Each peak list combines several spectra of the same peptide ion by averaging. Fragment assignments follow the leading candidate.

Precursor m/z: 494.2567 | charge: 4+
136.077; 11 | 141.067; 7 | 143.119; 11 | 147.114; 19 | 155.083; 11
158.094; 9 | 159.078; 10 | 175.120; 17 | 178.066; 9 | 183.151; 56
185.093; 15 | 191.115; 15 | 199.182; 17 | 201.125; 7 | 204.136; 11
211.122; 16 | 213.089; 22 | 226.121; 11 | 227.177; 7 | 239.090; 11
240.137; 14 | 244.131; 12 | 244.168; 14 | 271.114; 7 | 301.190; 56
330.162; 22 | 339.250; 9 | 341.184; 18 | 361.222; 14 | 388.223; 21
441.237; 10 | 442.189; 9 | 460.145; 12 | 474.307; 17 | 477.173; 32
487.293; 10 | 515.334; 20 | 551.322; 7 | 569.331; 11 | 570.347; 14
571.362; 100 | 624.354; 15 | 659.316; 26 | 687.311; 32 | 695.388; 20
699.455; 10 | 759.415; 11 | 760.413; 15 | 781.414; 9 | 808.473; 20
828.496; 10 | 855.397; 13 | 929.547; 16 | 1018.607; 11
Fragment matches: 147.114 y1 +K; 204.136 y2 +G; 301.190 y3 +P; 388.223 y4 +S; 487.293 y5 +V; 624.354 y6 +H; 695.388 y7 +A; 808.473 y8 +I; 1018.607 y10 +PI; 477.173 b3 +C(cam)C(cam)R; 239.090 b3++; 687.311 b5 +PI; 460.145 b3-NH3; 659.316 a5; 341.184 internal VSPG
Candidate: C(cam)C(cam)RPIPGDPIIAHVSPGK
Confidence: 99%
Runners-up: n/a
Modified residues: carbamidomethylation on C1 and carbamidomethylation on C2
Calculated monoisotopic mass: 1972.9975 Da
Matched intensity: 34%
Protein: Bifunctional (p)ppGpp synthase/hydrolase SpoT (spoT, P0AG24)
Location: 573-590
Organism: Escherichia coli

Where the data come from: Sample source (organism): Escherichia coli. MS2 fragmentation method: HCD.